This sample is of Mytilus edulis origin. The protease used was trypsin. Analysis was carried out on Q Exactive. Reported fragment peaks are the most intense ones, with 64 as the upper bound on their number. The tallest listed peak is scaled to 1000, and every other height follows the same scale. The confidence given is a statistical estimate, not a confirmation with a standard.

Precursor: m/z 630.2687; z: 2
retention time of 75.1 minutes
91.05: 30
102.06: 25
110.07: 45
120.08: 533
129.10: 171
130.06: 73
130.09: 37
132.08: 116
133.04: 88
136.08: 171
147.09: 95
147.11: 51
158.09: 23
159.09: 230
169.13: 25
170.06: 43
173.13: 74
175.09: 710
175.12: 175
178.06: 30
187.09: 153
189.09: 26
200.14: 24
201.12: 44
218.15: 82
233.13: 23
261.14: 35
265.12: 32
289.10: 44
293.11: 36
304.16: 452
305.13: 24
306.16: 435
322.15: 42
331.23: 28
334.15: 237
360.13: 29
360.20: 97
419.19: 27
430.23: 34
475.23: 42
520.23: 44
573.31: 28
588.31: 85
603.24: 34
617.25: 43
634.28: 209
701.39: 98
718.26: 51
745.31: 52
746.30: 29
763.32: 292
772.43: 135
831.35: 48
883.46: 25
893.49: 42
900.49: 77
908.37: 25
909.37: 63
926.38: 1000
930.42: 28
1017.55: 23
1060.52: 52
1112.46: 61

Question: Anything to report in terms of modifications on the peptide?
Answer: No.

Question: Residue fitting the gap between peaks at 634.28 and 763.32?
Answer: The two peaks differ by 129.04; this matches glutamate (E), residue mass 129.04.

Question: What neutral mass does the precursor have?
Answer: 1258.523 Da; that is (m/z − 1.00728) times 2.

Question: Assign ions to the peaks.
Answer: 102.06 [imm E] | 120.08 [imm F] | 136.08 [imm Y] | 158.09 [y1-NH3] | 159.09 [imm W] | 175.12 [y1] | 265.12 [internal YE-CO] | 293.11 [internal YE] | 304.16 [y2] | 306.16 [a2] | 334.15 [b2] | 419.19 [y3] | 520.23 [y4] | 617.25 [y5-NH3] | 634.28 [y5] | 745.31 [y6-H2O] | 746.30 [y6-NH3] | 763.32 [y6] | 908.37 [y7-H2O] | 926.38 [y7] | 1112.46 [y8]

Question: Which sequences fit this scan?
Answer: FWYENTDER
Certainty: confident
Close rivals: nothing close

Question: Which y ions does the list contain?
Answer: y1, y2, y3, y4, y5, y6, y7 and y8.

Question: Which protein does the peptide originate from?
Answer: NAD(P)H oxidase (H2O2-forming) (MEDL_7909, A0A8S3QDP3), residues 551 to 559.

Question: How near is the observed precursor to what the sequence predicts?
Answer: Error in ppm: -2.1 (calculated m/z 630.2700).

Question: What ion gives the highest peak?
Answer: m/z 926.38 is identified as y7, representing the last 7 residues (YENTDER), charge 1+.